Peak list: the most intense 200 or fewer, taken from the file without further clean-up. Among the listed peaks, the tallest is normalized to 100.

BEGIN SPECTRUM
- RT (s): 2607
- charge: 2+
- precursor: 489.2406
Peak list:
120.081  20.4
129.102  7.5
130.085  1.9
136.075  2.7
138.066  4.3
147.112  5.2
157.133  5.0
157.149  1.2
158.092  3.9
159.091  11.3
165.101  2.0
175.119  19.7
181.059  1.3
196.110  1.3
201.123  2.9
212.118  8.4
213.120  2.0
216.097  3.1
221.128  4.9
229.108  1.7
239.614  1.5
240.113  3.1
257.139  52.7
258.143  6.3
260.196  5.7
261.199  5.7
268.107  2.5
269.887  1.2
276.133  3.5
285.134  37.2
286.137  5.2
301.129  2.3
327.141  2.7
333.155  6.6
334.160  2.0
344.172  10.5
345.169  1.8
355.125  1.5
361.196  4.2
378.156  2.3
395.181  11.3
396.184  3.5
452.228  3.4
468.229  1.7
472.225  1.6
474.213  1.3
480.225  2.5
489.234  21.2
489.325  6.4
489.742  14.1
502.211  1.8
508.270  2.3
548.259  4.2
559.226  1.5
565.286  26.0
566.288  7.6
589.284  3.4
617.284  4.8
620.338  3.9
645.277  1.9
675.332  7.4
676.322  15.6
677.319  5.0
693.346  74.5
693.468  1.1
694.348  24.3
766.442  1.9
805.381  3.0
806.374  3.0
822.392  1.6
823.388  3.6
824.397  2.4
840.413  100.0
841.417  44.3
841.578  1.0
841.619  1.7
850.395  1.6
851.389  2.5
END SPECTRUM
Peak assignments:
m/z 120.081: imm. F
m/z 158.092: y1-NH3
m/z 159.091: imm. W
m/z 175.119: y1
m/z 257.139: a2
m/z 258.143: a2 iso1
m/z 276.133: int(FQ)
m/z 285.134: b2
m/z 286.137: b2 iso1
m/z 333.155: int(FQG)
m/z 334.160: int(FQG) iso1
m/z 344.172: y2-NH3
m/z 361.196: y2
m/z 395.181: b3-H2O
m/z 396.184: b3-H2O iso1
m/z 480.225: int(FQGF)
m/z 508.270: y3
m/z 548.259: y4-NH3
m/z 565.286: y4
m/z 566.288: y4 iso1
m/z 589.284: a5
m/z 617.284: b5
m/z 676.322: y5-NH3
m/z 677.319: y5-NH3 iso1
m/z 693.346: y5
m/z 694.348: y5 iso1
m/z 823.388: y6-NH3
m/z 824.397: y6-NH3 iso1
m/z 840.413: y6
m/z 841.417: y6 iso1
Top candidate: HFQGFWR, almost certain
Calculated mass: 976.4668 Da | Mass error: -0.1 ppm | Share of listed intensity explained: 75% | Cleavages seen: 6 of 6 | Protein: Alpha-2-antiplasmin (SERPINF2, P08697) | Protein's organism: Homo sapiens | Neutral mass: 976.467 Da | Termini: one end was not made by the enzyme | Residues the ladder does not order: none

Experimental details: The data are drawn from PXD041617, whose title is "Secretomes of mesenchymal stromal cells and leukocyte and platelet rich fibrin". Biological source: Homo sapiens. Digestion enzyme: trypsin. Mass spectrometer: LTQ Orbitrap Elite. Fragmentation method: HCD.